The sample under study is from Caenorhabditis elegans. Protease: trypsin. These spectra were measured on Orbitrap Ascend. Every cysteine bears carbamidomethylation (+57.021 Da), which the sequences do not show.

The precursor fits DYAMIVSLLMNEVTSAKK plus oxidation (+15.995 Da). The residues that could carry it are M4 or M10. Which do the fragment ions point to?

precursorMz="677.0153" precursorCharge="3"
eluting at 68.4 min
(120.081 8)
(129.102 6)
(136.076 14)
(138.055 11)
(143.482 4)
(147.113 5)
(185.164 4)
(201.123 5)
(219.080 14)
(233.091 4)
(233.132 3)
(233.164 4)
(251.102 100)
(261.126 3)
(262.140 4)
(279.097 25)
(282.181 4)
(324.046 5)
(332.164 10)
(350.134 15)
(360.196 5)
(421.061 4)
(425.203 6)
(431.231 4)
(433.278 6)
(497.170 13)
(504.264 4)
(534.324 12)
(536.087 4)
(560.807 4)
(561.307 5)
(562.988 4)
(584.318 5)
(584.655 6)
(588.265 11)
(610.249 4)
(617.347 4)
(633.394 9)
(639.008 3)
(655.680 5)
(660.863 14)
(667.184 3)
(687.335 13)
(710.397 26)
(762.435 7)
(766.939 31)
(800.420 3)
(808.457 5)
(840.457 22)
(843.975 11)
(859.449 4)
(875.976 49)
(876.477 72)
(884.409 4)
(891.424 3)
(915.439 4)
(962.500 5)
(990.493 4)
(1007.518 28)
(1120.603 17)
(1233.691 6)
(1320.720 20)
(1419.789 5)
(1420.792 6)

M4 is the site: DYAM(ox)IVSLLMNEVTSAKK. When tested against y13^2 at 710.397, y14^2 at 766.939 and y9 at 1007.518, the placement at M4 holds and the placement at M10 does not.

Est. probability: 99%
Assignments:
y1	147.113
y4	433.278
y5	534.324
y6	633.394
y7	762.435
y8	876.477
y9	1007.518
y9^2	504.264
y10	1120.603
y10^2	560.807
y11	1233.691
y11^2	617.347
y12	1320.720
y12^2	660.863
y13	1419.789
y13^2	710.397
y14^2	766.939
y15^2	840.457
y16^2	875.976
y16^3	584.318
b2	279.097
b3	350.134
b4	497.170
b5	610.249
y1-H2O	129.102
y8-NH3	859.449
y9-NH3	990.493
y15-CH4SO^2	808.457
y16-CH4SO^2	843.975
b8-H2O	891.424
a2	251.102
parent-CH4SO^3	655.680
internal-SL	201.123
internal-AM(ox)	219.080
internal-M(ox)I-CO	233.132
internal-M(ox)I	261.126
internal-AM(ox)I	332.164
internal-M(ox)IV	360.196
internal-AM(ox)IV	431.231
immonium Y	136.076
y10^2+i	561.307
y16^3+i	584.655
y13+i	1420.792